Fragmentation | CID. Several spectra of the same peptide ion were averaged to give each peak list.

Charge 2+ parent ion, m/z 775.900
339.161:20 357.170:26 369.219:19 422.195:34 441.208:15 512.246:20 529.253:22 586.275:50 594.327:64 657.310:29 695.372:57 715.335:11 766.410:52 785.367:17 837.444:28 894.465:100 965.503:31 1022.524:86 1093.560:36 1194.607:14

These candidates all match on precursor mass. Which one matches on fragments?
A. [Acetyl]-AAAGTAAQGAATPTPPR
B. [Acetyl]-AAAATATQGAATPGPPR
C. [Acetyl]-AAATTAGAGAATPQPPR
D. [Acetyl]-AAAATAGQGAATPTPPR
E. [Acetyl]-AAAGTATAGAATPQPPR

Candidate C, [Acetyl]-AAATTAGAGAATPQPPR. Matches among the b and y ions: 1 for A, 4 for B, 15 for C, 1 for D and 10 for E.

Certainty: secure, 99%
Assigned peaks: y(9) 894.47, y(11) 1022.52, y(5) 594.33, y(6) 695.37, y(7) 766.41, b(7) 586.28, y(12) 1093.56, y(10) 965.50, b(8) 657.31, y(8) 837.44, b(4) 357.17, b(6) 529.25, b(4)-18 339.16, y(3) 369.22, b(10) 785.37, y(13) 1194.61